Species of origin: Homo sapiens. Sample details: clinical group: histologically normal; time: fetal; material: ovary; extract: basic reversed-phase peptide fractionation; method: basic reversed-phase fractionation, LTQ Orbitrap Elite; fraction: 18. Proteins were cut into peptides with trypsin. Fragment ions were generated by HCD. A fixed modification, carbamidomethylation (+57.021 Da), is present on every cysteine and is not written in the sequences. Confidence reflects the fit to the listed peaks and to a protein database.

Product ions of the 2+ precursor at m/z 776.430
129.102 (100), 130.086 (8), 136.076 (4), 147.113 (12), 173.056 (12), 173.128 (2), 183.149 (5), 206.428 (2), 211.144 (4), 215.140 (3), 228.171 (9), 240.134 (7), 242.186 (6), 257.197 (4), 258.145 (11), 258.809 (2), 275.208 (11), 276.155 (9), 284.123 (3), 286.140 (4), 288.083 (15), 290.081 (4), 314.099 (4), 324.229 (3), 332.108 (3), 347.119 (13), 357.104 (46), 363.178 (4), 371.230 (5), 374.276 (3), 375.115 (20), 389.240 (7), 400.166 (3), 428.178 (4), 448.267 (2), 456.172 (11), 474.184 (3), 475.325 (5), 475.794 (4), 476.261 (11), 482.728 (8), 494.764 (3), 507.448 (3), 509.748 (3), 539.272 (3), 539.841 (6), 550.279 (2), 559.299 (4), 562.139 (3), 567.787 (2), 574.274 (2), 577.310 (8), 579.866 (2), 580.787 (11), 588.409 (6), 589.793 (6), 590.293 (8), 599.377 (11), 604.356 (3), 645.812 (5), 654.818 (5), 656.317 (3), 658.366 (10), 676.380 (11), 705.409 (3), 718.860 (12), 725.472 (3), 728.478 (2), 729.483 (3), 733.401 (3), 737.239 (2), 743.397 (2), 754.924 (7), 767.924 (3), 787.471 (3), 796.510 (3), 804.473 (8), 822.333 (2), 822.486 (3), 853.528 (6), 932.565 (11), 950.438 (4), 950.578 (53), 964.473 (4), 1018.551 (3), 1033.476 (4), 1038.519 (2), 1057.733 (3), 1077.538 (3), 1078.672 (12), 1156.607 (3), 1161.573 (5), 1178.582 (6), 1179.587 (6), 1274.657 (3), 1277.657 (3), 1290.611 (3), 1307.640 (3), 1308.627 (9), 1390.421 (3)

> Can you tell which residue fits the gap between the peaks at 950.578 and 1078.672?
They sit 128.094 apart, and that matches lysine (K) (residue mass 128.095).

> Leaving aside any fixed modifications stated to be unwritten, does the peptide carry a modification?
Yes. To report: carbamylation on the N-terminus.

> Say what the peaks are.
147.113 = y1 +K | 275.208 = y2 +K | 374.276 = y3 +V | 475.325 = y4 +T | 588.409 = y5 +L | 725.472 = y6 +H | 796.510 = y7 +A | 853.528 = y8 +G | 950.578 = y9 +P | 475.794 = y9++ | 1078.672 = y10 +K | 539.841 = y10++ | 173.056 = b1 +(+43.01)-E | 288.083 = b2 +D | 375.115 = b3 +S | 474.184 = b4 +V | 482.728 = b9++ | 1077.538 = b10 +L | 539.272 = b10++ | 1178.582 = b11 +T | 589.793 = b11++ | 1277.657 = b12 +V | 129.102 = y1-H2O | 130.086 = y1-NH3 | 257.197 = y2-H2O | 932.565 = y9-H2O | 357.104 = b3-H2O | 456.172 = b4-H2O | 580.787 = b11-H2O++ | 347.119 = a3 | 767.924 = precursor-NH3++ | 215.140 = internal-LT | 228.171 = internal-VK | 363.178 = internal-PGAH | 476.261 = internal-PGAHL | 577.310 = internal-PGAHLT | 590.293 = b11++ isotope | 1179.587 = b11 isotope

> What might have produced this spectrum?
(+43.01)-EDSVKPGAHLTVKK [0.99]

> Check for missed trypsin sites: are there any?
1 found, after K13.